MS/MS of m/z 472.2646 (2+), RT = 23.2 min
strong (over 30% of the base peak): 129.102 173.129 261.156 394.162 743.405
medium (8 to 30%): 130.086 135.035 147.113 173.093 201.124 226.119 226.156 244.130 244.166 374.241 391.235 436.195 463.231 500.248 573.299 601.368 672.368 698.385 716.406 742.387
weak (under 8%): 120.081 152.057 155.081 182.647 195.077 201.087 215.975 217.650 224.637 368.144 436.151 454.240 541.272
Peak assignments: 129.102 (y1-H2O); 130.086 (y1-NH3); 147.113 (y1); 173.129 (a2); 201.124 (b2); 226.156 (y2-H2O); 244.166 (y2); 573.299 (y5); 672.368 (y6); 743.405 (y7)
Candidate peptides:
1. SLAVQNSPK (confidence 0.99)
PTMs: none
Elemental formula: C40H70N12O14
Matched intensity: 54%
Cleavages seen: 5 of 8
Protein's organism: Homo sapiens
Precursor neutral mass: 942.515 Da

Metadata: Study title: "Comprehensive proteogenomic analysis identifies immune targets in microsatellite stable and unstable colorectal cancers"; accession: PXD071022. Source organism: Homo sapiens. No protease was added before measurement. The data come from Orbitrap Ascend.